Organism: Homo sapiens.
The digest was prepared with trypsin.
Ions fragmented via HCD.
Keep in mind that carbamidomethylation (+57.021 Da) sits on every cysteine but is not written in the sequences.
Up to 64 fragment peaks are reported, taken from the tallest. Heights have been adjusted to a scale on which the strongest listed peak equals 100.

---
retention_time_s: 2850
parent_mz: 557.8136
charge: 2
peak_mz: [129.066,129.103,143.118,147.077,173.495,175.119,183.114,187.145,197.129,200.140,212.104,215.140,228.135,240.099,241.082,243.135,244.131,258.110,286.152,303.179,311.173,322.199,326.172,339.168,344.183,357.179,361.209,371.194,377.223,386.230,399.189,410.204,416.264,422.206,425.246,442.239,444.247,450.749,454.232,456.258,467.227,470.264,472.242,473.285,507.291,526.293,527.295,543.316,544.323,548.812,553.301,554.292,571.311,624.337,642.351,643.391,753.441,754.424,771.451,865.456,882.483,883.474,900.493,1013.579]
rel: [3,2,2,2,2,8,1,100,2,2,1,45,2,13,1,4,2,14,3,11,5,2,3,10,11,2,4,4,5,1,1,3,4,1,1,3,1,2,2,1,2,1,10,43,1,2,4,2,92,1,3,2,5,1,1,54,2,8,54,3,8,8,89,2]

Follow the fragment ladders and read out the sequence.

Precursor m/z 557.8136 at 2+ works out to 1113.613 Da neutral mass.

Take water plus a proton (19.018) as the start and read the y series from the C-terminus:
y1 175.119: +156.101 = R
y2 303.179: +128.060 = Q
y3 416.264: +113.085 = L/I
y4 473.285: +57.021 = G
y5 544.323: +71.038 = A
y6 643.391: +99.068 = V
y7 771.451: +128.060 = Q
y8 900.493: +129.042 = E
y9 1013.579: +113.086 = L/I
Step from the last y ion to MH+: 101.04 = T

b series, read from the N-terminus, starting from a proton (1.007):
b2 215.140: +214.133 = a gap that could be L/I + T
b3 344.183: +129.043 = E
b4 472.242: +128.059 = Q
b5 571.311: +99.069 = V
b6 642.351: +71.040 = A

The match is the peptide TLEQVAGIQR. Its calculated mass is 1113.614 Da. The steps do not tell L from I, so the letters chosen there are not shown by the ladders.

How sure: 0.99
Fragment matches:
a2	187.145
y5	544.323
y8	900.493
y6	643.391
y7	771.451
b2	215.140
y4	473.285
internal EQ	258.110
internal EQ-H2O	240.099
b3	344.183
y2	303.179
internal EQV-H2O	339.168
b4	472.242
y1	175.119
y7-NH3	754.424
y8-NH3	883.474
y8-H2O	882.483
b5	571.311
y3	416.264
internal LE	243.135
internal LEQ	371.194
y5-NH3	527.295
y8-NH3^2	442.239
b3-H2O	326.172
y2-NH3	286.152
b5-H2O	553.301
internal AG	129.066
internal EQV	357.179
a5	543.316
b2-H2O	197.129
y9	1013.579
b4-H2O	454.232
internal QV	228.135
y8^2	450.749
internal QV-CO	200.140
y6^2	322.199
b6	642.351
p-H2O^2	548.812
internal LEQV	470.264
y7^2	386.230
y4-NH3	456.258
y9^2	507.291
a4	444.247
b6-H2O	624.337